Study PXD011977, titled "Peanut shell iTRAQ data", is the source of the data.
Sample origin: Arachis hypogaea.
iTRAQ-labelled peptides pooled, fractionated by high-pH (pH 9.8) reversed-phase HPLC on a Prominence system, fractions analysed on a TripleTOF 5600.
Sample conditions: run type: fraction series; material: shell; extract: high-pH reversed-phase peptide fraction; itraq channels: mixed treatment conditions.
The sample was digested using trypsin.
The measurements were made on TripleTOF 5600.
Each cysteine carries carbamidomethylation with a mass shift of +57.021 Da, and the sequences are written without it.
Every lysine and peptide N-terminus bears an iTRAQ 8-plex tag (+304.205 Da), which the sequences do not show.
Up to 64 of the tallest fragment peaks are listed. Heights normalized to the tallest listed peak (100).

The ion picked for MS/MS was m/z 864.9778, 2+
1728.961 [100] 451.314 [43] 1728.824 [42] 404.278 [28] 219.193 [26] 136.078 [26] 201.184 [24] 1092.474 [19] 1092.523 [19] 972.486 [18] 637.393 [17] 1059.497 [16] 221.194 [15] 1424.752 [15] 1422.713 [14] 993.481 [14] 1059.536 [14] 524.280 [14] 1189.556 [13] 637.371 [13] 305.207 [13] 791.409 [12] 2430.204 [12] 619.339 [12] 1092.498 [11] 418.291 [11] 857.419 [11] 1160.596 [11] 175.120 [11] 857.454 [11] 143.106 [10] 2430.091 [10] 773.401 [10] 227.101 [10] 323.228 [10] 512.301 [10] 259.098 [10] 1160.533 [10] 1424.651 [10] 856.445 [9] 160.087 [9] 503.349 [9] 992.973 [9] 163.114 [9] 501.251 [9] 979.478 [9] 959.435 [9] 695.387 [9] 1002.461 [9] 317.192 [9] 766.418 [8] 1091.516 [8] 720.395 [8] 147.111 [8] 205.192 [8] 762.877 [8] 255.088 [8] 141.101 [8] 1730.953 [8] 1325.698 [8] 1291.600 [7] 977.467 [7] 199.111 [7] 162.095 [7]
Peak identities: 404.278: b1; 451.314: y1; 503.349: b2; 1325.698: y9; 1728.961: prec
Proposed sequence: VVEDEMASLK [probable]
Formula: C61[13C]14H129N17[15N]2O24S
Theoretical neutral mass: 1727.9589 Da
Precursor error: -10.3 ppm
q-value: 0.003
Residues the ladder does not order: E3-L9